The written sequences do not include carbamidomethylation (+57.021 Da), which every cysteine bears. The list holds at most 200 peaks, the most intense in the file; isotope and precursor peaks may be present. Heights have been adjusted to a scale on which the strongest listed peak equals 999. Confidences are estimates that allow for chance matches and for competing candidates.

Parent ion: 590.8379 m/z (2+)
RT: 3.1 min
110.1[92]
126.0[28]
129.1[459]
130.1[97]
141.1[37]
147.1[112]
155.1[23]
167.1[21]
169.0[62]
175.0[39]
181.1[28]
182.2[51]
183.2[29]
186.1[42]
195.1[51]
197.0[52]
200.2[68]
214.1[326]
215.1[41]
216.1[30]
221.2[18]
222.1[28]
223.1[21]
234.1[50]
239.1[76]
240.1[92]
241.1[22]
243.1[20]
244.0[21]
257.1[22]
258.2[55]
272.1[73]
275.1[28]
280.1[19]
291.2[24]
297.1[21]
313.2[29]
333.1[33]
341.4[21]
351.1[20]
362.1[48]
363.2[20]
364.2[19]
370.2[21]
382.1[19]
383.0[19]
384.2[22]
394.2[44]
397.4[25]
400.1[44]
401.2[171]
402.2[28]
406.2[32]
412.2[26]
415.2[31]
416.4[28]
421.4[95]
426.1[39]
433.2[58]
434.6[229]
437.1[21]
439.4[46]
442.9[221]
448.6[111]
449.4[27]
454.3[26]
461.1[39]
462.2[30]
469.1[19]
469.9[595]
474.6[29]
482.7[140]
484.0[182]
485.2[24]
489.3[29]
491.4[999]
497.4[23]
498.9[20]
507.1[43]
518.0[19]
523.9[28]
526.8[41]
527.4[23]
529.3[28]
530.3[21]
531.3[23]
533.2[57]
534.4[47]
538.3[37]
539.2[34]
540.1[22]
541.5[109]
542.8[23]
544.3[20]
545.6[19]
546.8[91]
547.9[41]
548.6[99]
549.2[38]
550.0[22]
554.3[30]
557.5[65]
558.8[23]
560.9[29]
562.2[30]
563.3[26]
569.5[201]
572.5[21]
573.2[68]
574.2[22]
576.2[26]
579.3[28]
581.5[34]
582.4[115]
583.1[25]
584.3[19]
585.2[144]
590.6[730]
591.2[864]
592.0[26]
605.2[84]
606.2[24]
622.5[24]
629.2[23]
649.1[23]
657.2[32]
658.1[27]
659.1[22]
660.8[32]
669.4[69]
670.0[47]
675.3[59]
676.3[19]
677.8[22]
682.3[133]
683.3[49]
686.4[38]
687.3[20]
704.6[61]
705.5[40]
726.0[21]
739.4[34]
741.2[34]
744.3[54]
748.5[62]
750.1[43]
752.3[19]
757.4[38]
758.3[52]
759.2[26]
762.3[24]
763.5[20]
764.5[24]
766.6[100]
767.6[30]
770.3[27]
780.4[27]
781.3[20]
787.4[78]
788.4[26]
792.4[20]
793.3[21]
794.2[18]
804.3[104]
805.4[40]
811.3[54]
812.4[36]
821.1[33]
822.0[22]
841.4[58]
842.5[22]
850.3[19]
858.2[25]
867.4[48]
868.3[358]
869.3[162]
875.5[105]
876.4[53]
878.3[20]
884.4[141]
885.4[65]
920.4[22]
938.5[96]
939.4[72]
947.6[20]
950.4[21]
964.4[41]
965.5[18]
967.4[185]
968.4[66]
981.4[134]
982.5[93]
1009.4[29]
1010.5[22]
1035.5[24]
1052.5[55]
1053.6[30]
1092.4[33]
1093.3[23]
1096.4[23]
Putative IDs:
1. KAPPPR[+0.9840]AEVSK | 0.35
Observed mass: 1179.661 Da
What each peak is: 147.1 y(1), 234.1 y(2), 787.4 y(7), 884.4 y(8), 442.9 y(8)(2+), 981.4 y(9), 1052.5 y(10), 200.2 b(2), 297.1 b(3), 947.6 b(9), 129.1 y(1)-H2O, 491.4 b(5) or y(9)(2+), 788.4 y(7) isotope, 885.4 y(8) isotope, 982.5 y(9) isotope, 1053.6 y(10) isotope

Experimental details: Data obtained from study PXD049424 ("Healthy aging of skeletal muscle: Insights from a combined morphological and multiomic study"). The analysed material came from Homo sapiens. Conditions of this sample: material: skeletal muscle biopsy; clinical group: healthy (no neuromuscular disorder); extract: whole tissue protein lysate, tryptic digest. Protease used: trypsin. MS2 spectra: HCD, acquired on Orbitrap Fusion Lumos. Fragments were measured at unit resolution, so match them within 0.5 m/z.